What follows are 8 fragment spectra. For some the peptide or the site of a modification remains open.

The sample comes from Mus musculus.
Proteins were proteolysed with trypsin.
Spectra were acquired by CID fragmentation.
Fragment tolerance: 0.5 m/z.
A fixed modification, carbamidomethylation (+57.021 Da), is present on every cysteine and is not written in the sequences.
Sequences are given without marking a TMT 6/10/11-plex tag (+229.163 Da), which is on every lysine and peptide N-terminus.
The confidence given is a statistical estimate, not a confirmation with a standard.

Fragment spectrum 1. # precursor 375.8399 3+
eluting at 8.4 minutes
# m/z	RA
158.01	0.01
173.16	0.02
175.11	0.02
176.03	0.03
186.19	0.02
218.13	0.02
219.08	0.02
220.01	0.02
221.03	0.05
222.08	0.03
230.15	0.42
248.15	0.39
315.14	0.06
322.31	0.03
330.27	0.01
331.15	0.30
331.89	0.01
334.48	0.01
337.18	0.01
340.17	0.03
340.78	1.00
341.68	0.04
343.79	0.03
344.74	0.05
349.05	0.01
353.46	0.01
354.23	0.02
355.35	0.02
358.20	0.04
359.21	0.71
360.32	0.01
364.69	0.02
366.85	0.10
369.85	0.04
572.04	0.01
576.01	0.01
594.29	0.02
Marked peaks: none made
Shortlist: no reliable match

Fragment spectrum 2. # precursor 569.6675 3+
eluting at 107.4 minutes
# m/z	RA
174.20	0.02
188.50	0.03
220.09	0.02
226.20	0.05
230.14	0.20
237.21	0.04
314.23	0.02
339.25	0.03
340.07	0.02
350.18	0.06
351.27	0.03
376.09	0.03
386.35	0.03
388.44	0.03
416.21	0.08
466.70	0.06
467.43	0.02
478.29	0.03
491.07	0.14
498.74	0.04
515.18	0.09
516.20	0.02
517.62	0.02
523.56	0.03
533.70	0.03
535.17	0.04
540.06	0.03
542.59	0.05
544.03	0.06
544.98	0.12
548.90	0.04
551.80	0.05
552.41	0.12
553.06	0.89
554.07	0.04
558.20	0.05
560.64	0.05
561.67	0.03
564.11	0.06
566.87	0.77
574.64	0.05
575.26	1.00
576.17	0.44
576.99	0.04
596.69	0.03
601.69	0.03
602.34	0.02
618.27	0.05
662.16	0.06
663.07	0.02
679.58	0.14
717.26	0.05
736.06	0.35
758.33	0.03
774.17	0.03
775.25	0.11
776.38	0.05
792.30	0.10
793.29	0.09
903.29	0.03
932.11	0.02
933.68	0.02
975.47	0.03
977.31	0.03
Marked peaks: none made
Shortlist: no reliable match

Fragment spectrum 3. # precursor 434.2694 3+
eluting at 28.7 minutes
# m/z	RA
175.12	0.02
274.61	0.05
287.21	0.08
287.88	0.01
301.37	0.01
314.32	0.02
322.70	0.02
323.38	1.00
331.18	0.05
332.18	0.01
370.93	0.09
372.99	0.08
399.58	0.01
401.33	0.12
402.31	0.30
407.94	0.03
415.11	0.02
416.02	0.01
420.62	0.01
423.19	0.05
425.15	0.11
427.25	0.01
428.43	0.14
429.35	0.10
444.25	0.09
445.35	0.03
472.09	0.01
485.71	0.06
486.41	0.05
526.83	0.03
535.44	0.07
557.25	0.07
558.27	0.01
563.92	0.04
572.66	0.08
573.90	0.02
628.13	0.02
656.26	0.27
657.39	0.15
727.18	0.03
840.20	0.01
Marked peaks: {"331.18": "y3+", "444.25": "y4+", "557.25": "y5+", "656.26": "y6+", "323.38": "b4++", "372.99": "b5++", "485.71": "b7++", "535.44": "b8++", "563.92": "b9++", "425.15": "b2-H2O+", "428.43": "p-H2O+++", "445.35": "y4+ isotope", "558.27": "y5+ isotope", "657.39": "y6+ isotope"}
Shortlist: {"RGSDVIIVGR": "85%", "anything else": "15%"}

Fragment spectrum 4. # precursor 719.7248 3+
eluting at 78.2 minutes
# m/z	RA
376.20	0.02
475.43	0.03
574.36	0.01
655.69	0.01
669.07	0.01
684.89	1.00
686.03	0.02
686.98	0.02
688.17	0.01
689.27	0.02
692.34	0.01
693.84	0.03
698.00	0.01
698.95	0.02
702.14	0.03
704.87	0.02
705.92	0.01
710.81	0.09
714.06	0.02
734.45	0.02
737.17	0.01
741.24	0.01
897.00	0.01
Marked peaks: none made
Shortlist: no reliable match

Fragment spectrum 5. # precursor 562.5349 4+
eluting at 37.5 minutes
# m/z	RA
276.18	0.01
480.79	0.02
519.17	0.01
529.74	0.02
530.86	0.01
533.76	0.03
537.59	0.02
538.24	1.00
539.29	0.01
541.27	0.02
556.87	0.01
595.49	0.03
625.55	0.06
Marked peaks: {"625.55": "b12-H3PO4+++", "538.24": "p-H3PO4++++"}
Shortlist: {"SKEEQELHDIHS(+79.97)TR": "50%", "SKEEQELHDIHST(+79.97)R": "5%", "anything else": "45%"}
Too few site-determining ions to place the modification firmly.

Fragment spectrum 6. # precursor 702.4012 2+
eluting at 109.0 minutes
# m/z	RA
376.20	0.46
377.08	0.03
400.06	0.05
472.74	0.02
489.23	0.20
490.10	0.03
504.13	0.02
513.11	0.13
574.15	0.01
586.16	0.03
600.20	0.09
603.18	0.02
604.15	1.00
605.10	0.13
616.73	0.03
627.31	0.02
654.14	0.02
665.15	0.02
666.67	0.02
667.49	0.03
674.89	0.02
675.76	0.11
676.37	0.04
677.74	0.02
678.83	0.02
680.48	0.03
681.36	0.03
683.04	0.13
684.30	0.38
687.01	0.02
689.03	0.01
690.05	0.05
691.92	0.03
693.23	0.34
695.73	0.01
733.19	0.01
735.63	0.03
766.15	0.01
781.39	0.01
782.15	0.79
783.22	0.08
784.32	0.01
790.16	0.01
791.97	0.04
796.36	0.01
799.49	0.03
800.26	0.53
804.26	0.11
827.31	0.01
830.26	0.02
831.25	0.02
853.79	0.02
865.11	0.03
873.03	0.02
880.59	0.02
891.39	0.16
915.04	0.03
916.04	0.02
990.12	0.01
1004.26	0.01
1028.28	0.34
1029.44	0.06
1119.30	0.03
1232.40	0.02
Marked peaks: none made
Shortlist: unidentified

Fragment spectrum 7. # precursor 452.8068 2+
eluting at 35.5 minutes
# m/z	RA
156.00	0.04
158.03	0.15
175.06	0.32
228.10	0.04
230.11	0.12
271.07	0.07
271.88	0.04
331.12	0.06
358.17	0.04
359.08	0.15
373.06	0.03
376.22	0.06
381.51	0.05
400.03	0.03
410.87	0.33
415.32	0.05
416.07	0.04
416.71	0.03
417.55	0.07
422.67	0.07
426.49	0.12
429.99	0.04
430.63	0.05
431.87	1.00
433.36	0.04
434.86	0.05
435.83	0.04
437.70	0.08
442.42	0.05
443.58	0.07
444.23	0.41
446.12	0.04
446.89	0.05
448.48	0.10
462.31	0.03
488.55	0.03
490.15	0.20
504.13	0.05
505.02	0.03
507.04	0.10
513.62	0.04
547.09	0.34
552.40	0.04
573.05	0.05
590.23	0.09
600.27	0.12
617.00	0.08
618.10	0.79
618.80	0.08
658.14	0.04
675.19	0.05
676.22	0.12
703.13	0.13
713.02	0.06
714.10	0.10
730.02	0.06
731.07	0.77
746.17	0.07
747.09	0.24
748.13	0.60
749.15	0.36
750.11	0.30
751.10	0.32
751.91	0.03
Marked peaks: none made
Shortlist: none found

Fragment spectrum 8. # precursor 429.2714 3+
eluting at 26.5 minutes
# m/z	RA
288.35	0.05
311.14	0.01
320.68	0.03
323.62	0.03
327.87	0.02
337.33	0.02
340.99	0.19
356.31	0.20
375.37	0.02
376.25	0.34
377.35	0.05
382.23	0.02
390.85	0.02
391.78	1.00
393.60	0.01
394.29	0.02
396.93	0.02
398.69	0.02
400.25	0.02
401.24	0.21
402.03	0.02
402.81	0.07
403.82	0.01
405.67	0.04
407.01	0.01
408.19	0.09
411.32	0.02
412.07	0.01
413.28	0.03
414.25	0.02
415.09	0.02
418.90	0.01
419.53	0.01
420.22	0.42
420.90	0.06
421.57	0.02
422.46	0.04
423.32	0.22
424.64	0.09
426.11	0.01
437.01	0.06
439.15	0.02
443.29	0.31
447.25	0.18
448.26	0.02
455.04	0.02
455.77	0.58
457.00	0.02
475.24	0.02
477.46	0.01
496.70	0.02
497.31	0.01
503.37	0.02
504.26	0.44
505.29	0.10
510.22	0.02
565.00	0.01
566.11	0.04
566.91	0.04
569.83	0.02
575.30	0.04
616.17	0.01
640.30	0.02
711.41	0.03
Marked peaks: none made
Shortlist: no confident match